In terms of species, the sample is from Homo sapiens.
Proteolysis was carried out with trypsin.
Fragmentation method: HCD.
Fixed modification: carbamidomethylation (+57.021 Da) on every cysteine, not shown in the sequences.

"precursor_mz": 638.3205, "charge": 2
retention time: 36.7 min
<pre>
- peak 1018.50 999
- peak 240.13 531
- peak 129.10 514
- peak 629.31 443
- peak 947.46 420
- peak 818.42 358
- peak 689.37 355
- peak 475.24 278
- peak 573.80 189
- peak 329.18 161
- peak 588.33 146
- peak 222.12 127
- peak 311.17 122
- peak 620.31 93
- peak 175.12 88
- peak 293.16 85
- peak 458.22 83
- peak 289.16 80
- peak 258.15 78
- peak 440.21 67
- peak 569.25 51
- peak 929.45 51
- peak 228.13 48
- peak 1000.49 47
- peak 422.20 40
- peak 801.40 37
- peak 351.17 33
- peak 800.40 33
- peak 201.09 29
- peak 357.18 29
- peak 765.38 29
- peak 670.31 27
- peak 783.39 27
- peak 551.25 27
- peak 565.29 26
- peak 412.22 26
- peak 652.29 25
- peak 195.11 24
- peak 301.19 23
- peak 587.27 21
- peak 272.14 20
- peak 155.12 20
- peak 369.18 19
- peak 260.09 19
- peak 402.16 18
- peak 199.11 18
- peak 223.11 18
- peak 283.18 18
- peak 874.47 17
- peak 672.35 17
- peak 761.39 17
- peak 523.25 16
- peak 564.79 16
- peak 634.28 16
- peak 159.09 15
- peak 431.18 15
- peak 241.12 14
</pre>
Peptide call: EKAEQ(+0.98)TIWNR [firm]
Chemical formula: C55H86N16O19; Calculated mass: 1274.6255 Da; Explained intensity: 78%; Cleavages seen: 9 of 9; Precursor neutral mass: 1274.626 Da; Order not shown by the fragments: none
Identified fragments: 175.12 y1 +R; 289.16 y2 +N; 475.24 y3 +W; 588.33 y4 +I; 689.37 y5 +T; 818.42 y6 +Q(+0.98); 947.46 y7 +E; 1018.50 y8 +A; 573.80 y9(2+) +K; 258.15 b2 +EK; 329.18 b3 +A; 587.27 b5 +EQ(+0.98); 801.40 b7 +TI; 272.14 y2-NH3; 672.35 y5-NH3; 800.40 y6-H2O; 929.45 y7-H2O; 1000.49 y8-H2O; 564.79 y9-H2O(2+); 565.29 y9-NH3(2+); 240.13 b2-H2O; 241.12 b2-NH3; 311.17 b3-H2O; 440.21 b4-H2O; 569.25 b5-H2O; 670.31 b6-H2O; 783.39 b7-H2O; 301.19 a3; 629.31 p-H2O(2+); 201.09 int AE; 431.18 int AEQ(+0.98)T; 159.09 immonium W